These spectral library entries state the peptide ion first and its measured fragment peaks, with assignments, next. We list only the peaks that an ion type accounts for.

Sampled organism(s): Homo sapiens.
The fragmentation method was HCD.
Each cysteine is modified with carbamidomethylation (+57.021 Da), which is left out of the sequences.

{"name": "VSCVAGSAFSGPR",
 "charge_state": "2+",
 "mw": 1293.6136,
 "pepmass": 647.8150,
 "mz_values": [849.420,778.383,329.128,948.491,347.138,232.112,133.043,254.161,120.081,634.332,721.360,248.070,260.106,171.113,563.295,418.175,187.107,155.081,143.118,1108.515,159.113,416.222,159.076,760.378,446.208],
 "intensity_values": [100.00,76.22,38.21,32.57,23.62,23.17,19.92,13.51,12.29,11.15,10.96,10.86,9.69,9.21,9.01,8.47,7.86,7.78,6.88,6.79,4.17,3.33,3.32,3.21,3.02],
 "ion": ["y9","y8","b3-H2O","y10","b3","internal-CV-CO","imm(C(cam))","y2-H2O","imm(F)","y6","y7","internal-SC","internal-CV","internal-VA","y5","internal-SCVA","b2","internal-GP","internal-VA-CO","y11","a2","y4","internal-SA","y8-H2O","b4"]}
Assignment confidence: 99%

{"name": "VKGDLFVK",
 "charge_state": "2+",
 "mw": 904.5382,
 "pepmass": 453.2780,
 "mz_values": [129.103,678.386,506.337,147.114,433.211,286.141,246.183,403.744,130.087,395.232,806.482,393.252,660.375,120.082,228.172,261.162,632.384,233.166,211.145,621.367,301.153,376.191,400.223,642.370,360.230],
 "intensity_values": [100.00,58.35,17.90,14.82,14.61,14.29,13.44,11.92,10.76,10.06,9.70,7.22,7.20,7.16,5.71,5.54,2.60,2.24,2.16,2.04,1.83,1.56,1.32,1.28,1.22],
 "ion": ["y1-H2O","y6","y4","y1","internal-GDLF","internal-GDL","y2","y7^2+","y1-NH3","y7-NH3^2+","y7","y3","b6","imm(F)","b2","internal-LF","a6","internal-LF-CO","b2-NH3","y5","internal-KGD","internal-DLF","b4","b6-H2O","internal-LFV"]}
Assignment confidence: 99%